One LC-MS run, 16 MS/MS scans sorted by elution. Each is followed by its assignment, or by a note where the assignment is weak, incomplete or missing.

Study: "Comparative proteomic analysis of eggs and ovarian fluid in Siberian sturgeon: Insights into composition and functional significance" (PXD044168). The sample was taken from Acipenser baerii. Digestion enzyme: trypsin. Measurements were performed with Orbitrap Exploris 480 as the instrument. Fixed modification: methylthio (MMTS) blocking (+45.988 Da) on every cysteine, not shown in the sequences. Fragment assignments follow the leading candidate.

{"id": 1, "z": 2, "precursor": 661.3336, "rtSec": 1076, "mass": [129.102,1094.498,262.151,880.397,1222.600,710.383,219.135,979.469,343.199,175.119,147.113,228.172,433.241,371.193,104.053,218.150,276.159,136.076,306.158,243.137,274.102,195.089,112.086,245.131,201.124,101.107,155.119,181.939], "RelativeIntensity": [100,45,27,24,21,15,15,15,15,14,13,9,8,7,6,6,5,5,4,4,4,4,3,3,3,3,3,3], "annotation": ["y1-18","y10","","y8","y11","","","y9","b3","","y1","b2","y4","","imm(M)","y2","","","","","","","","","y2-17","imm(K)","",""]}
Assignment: VKDVMNMANTAK
How sure: firm
Runners-up: none
Calculated mass: 1320.6530 Da
Mass error: -0.3 ppm
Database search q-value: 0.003

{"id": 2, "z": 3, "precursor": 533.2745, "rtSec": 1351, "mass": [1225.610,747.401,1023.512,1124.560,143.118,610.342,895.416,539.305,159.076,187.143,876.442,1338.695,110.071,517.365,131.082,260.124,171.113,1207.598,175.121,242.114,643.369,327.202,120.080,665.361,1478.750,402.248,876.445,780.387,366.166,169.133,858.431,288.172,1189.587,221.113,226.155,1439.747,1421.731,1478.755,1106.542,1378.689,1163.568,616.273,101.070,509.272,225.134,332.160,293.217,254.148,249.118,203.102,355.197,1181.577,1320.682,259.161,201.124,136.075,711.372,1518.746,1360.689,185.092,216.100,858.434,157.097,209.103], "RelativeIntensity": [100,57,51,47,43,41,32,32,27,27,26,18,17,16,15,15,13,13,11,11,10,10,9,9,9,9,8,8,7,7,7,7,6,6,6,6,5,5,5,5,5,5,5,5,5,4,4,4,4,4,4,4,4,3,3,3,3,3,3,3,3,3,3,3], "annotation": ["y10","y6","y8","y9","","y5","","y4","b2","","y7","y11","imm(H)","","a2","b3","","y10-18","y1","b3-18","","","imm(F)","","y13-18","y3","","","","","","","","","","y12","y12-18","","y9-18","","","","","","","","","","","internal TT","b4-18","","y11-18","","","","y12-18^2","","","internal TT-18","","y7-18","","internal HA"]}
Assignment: TGTITTFEHAHNLR
How sure: firm
Runners-up: none
Calculated mass: 1596.8009 Da
Mass error: +0.5 ppm
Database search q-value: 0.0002

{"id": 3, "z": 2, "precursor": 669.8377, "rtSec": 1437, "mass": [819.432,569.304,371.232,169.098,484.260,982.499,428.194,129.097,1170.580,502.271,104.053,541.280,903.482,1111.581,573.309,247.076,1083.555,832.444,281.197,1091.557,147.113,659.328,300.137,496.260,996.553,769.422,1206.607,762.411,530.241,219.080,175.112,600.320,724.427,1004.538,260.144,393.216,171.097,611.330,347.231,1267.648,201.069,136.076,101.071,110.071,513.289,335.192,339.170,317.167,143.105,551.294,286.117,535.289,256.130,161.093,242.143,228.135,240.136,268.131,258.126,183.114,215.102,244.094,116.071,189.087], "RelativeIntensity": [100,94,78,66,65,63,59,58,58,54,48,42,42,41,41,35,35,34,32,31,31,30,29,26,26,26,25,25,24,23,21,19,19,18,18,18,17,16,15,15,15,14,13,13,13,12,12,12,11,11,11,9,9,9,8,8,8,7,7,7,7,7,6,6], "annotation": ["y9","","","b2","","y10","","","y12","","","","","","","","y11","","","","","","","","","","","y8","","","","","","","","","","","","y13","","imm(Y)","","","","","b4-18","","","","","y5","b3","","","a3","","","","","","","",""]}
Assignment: APSTYGGGLSVSSR
How sure: good
Runners-up: none
Calculated mass: 1337.6575 Da
Mass error: +2.5 ppm
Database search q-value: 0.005
Probably mixed in: MDSTANEIETVK, 2+, precursor 669.32. Ions: y1 147.113, b2 247.076, y3 347.231, y7 832.444, y8 903.482, y9 1004.538, y10 1091.557

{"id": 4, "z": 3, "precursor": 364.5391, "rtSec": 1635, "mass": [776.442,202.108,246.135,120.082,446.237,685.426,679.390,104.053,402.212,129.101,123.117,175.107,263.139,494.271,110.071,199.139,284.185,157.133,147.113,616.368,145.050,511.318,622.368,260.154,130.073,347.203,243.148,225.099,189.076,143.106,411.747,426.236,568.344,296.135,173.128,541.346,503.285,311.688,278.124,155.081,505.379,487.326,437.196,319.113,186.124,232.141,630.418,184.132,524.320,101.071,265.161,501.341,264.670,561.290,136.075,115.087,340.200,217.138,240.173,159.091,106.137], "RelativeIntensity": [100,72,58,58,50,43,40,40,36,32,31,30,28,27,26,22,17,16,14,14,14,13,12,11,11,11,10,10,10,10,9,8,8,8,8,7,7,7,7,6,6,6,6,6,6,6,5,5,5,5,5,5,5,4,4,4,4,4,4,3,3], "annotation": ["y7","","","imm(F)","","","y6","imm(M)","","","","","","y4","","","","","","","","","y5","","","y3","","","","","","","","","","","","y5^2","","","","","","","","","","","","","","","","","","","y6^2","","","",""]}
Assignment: MAIPGKFTAR
How sure: good
Runners-up: none
Calculated mass: 1090.5957 Da
Mass error: -0.2 ppm
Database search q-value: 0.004

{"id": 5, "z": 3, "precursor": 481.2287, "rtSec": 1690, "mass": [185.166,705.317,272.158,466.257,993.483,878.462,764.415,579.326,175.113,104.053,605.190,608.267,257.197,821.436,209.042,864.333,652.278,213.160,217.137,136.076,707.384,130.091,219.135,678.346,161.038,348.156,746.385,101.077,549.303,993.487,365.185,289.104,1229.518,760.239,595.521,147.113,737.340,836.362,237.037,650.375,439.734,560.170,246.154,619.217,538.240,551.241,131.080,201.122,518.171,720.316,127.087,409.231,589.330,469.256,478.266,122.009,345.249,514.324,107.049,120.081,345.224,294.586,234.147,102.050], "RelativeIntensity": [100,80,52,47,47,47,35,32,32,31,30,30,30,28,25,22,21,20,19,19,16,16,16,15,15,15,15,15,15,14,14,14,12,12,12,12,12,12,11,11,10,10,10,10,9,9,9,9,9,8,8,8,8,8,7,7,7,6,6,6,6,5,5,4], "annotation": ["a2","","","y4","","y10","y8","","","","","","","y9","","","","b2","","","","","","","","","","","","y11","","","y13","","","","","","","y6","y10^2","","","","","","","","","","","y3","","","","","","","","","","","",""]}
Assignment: VISCDGGGGALGHPR
How sure: firm
Runners-up: none
Calculated mass: 1440.6602 Da
Mass error: +2.8 ppm
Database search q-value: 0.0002

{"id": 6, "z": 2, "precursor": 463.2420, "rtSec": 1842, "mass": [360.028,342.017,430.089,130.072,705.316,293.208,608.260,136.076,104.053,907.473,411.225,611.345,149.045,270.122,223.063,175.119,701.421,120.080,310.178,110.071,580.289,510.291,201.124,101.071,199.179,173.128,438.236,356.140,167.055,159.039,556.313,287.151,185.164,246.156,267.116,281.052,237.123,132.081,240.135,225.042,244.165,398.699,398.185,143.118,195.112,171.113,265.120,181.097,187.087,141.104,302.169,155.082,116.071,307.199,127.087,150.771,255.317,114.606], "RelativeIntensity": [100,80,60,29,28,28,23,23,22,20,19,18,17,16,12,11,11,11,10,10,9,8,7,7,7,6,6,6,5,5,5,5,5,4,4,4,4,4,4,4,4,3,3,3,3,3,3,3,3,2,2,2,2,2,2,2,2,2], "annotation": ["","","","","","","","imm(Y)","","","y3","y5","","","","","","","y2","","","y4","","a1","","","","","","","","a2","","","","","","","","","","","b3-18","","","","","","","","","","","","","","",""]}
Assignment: QWTVTYK
How sure: fair
Runners-up: none

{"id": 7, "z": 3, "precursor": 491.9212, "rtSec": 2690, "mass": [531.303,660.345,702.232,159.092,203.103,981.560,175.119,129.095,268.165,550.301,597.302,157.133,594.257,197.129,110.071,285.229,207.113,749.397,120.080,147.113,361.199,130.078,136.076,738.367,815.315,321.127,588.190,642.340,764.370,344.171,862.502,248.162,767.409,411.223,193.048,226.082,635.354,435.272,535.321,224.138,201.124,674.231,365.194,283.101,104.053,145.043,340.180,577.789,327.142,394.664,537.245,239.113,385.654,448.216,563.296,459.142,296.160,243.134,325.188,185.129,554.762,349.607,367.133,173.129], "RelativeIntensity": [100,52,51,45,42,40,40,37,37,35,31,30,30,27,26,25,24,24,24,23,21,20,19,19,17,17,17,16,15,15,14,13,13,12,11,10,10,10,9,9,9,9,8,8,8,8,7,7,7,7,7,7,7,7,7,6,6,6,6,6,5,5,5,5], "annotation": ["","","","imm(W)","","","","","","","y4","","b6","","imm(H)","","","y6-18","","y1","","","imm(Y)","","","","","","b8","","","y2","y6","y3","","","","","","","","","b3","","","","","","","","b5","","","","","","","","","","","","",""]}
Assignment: NLHGDGIGIWYTK
How sure: firm
Runners-up: none
Calculated mass: 1472.7412 Da
Mass error: +0.4 ppm
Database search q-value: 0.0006

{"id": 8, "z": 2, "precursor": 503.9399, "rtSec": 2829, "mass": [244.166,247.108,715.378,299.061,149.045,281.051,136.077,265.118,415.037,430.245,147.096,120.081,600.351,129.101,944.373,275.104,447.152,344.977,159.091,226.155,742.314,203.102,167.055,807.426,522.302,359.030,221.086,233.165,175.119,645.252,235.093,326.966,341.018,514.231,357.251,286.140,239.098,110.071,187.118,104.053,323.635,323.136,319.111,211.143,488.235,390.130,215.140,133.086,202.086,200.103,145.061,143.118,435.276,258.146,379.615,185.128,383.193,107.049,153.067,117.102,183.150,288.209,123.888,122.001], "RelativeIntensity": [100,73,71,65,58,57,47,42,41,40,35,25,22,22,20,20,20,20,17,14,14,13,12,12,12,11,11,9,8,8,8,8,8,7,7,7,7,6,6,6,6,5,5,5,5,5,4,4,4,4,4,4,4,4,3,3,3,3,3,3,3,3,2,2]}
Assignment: no confident match

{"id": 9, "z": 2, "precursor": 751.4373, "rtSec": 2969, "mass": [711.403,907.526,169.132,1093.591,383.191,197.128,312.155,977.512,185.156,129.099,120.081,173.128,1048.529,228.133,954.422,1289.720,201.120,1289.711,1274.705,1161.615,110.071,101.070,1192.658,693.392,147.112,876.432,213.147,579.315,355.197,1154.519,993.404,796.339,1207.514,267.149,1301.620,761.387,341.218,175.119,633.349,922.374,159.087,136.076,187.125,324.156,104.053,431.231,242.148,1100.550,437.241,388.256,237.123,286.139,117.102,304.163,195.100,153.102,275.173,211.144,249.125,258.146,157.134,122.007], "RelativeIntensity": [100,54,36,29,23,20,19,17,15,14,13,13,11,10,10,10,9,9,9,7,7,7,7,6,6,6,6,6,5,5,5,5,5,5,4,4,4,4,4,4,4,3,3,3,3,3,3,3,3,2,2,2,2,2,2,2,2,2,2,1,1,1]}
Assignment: none found

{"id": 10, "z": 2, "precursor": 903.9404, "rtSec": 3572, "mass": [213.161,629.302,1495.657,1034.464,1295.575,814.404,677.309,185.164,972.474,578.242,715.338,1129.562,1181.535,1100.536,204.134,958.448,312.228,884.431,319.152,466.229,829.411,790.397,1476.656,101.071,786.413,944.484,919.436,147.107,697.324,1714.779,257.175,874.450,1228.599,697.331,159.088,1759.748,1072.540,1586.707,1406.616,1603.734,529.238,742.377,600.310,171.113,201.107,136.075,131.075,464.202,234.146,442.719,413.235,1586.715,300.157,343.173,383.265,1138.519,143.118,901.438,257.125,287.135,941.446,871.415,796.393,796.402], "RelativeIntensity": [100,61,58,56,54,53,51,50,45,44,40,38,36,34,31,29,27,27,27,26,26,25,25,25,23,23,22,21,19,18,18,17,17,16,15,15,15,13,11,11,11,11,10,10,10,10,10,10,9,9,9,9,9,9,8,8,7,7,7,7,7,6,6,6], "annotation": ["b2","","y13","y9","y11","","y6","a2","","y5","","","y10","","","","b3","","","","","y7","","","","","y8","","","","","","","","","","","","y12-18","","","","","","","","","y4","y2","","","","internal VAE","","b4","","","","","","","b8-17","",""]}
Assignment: VLVAENFDEIVNDDSK
How sure: firm
Runners-up: none
Calculated mass: 1805.8683 Da
Mass error: -1.1 ppm
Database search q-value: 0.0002

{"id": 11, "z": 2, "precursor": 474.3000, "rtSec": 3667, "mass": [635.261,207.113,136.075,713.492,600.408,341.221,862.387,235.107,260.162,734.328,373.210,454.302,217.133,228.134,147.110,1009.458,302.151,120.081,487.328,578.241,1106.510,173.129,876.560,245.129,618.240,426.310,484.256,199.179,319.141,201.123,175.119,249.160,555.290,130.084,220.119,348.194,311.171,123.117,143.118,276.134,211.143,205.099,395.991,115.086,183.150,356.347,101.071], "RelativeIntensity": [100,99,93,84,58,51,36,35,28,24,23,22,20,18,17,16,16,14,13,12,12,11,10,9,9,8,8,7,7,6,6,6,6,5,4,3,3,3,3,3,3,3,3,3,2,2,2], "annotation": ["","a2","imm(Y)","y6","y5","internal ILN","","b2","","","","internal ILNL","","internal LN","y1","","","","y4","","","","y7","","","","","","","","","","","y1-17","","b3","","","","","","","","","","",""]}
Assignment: AYILNLIK
How sure: firm
Runners-up: none
Calculated mass: 946.5852 Da
Mass error: +0.3 ppm
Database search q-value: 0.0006

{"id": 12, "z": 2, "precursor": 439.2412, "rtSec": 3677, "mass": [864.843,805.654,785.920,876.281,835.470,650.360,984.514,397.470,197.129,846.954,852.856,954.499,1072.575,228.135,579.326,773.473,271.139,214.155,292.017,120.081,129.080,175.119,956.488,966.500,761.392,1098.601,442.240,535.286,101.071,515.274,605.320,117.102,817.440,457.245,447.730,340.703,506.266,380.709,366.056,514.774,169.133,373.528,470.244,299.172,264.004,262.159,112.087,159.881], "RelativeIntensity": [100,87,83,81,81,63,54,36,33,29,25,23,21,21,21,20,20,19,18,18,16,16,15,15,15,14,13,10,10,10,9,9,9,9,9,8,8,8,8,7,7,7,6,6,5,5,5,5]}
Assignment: no peptide assigned

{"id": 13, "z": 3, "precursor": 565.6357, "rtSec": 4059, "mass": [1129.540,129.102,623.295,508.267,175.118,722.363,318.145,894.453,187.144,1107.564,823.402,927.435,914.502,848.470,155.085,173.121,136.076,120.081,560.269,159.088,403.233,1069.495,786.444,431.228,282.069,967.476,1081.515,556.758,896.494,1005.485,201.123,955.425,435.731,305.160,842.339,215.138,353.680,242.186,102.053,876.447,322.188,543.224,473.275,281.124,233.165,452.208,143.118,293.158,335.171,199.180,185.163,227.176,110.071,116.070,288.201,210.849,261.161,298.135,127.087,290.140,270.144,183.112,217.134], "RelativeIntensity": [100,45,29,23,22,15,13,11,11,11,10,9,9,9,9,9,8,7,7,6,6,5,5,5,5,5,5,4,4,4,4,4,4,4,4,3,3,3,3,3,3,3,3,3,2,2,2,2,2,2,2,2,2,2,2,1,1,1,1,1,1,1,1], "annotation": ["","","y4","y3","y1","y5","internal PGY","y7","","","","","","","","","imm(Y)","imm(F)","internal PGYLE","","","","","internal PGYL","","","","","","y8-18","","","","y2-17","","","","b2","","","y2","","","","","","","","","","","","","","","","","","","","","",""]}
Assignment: LKPGYLEATVDWFR
How sure: firm
Runners-up: none
Calculated mass: 1693.8828 Da
Mass error: +1.5 ppm
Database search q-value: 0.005

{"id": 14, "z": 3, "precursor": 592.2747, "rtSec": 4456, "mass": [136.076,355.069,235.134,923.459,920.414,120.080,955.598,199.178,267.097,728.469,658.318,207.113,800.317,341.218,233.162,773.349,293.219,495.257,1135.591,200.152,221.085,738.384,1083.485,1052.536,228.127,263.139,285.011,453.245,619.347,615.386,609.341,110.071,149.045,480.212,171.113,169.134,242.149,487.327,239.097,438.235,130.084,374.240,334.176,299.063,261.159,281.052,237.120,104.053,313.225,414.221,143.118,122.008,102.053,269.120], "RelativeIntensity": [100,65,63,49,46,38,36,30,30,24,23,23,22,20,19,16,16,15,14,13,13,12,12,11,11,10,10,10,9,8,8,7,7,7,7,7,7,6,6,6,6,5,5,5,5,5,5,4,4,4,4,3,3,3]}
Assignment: no peptide assigned
Some peaks fit a peptide that may have been co-isolated: VYFDYGQYK, 2+, precursor 591.78. Ions: b2 263.139, y3 438.235, y4 495.257, y5 658.318, y6 773.349, y7 920.414, y8 1083.485

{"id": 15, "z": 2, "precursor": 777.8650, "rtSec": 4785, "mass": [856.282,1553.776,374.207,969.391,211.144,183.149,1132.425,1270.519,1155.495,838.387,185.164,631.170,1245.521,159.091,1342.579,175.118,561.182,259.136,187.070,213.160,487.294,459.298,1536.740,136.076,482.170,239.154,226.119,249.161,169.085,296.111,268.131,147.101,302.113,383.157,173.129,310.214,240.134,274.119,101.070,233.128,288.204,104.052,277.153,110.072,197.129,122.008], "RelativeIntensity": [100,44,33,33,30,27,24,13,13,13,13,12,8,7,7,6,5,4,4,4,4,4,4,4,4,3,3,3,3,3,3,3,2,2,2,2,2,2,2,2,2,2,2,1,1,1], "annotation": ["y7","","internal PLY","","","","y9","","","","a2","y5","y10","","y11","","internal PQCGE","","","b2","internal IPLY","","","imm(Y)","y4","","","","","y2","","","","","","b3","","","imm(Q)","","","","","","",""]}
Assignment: VIPLYIPQCGECK
How sure: firm
Runners-up: none
Calculated mass: 1553.7114 Da
Mass error: +2.6 ppm
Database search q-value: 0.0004

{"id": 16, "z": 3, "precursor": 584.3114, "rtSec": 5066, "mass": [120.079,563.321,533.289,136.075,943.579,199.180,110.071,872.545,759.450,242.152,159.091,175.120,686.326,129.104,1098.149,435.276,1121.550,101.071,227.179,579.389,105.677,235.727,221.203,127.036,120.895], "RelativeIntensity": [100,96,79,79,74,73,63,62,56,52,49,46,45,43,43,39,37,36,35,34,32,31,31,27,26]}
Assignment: unknown